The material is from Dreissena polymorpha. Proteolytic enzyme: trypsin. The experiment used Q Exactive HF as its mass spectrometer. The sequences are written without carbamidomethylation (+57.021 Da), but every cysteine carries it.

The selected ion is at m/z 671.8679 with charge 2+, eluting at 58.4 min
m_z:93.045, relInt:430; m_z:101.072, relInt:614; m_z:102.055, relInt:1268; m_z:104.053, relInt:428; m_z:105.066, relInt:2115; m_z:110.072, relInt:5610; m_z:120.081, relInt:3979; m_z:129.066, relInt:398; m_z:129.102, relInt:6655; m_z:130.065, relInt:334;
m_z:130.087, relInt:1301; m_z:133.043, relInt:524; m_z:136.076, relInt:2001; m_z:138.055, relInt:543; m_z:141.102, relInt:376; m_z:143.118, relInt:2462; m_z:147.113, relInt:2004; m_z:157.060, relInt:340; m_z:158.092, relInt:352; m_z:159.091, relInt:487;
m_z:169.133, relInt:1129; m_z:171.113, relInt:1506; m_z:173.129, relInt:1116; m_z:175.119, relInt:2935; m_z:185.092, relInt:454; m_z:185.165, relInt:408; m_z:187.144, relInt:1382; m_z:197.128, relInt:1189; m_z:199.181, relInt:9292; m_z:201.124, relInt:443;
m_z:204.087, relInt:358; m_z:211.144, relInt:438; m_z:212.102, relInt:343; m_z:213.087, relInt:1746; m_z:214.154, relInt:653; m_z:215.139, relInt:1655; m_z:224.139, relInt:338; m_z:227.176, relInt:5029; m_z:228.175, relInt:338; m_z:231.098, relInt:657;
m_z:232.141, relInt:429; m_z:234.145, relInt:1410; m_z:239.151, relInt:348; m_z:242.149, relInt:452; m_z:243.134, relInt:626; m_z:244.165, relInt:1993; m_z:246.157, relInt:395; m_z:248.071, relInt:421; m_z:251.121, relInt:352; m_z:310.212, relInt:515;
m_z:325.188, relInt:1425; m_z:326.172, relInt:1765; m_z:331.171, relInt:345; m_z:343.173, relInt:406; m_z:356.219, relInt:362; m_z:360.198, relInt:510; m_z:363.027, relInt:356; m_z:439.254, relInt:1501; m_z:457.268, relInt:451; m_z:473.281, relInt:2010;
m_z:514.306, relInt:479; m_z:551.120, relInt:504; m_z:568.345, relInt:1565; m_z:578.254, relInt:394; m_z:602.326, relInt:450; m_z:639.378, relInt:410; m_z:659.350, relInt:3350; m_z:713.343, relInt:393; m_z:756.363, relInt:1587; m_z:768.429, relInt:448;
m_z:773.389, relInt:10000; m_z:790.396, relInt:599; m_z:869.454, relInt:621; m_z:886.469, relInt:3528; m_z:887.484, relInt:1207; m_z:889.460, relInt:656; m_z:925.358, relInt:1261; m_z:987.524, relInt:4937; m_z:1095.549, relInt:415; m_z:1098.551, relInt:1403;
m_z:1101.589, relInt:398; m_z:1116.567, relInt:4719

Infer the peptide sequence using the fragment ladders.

Precursor at m/z 671.8679 and 2+, hence neutral mass 1341.721 Da.

y ions read from the C-terminal end; the starting point is water plus a proton (19.018):
y1 175.119: +156.101 = R
y2 246.157: +71.038 = A
y3 360.198: +114.041 = N
y4 473.281: +113.083 = L/I
y5 602.326: +129.045 = E
y6 659.350: +57.024 = G
y7 773.389: +114.039 = N
y8 886.469: +113.080 = L/I
y9 987.524: +101.055 = T
y10 1116.567: +129.043 = E
Last y ion to whole peptide (MH+): 226.16 = possibly L/I + L/I

Stepping through the b ions from the N-terminus, beginning from a proton (1.007):
b2 227.176: +226.169 = possibly L/I + L/I
b3 356.219: +129.043 = E
b4 457.268: +101.049 = T

So far the sequence reads [gap 226.169]ETLNGELNAR, with masses in place of the unread parts. L is written for L/I.

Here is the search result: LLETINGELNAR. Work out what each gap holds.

The gap of 226.169 is LL, calculated 226.168.
The whole peptide comes to 1341.725 Da, against 1341.721 measured.

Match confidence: firm
Peak assignments:
773.39 y7
199.18 a2
227.18 b2
987.52 y9
1116.57 y10
886.47 y8
659.35 y6
175.12 y1
473.28 y4
213.09 internal ET-H2O
215.14 internal TI
756.36 y7-NH3
439.25 b4-H2O
1098.55 y10-H2O
187.14 internal TI-CO
102.06 imm(E)
197.13 internal TI-H2O
231.10 internal ET
243.13 internal LE
869.45 y8-NH3
360.20 y3
457.27 b4
602.33 y5
343.17 y3-NH3
246.16 y2
356.22 b3
158.09 y1-NH3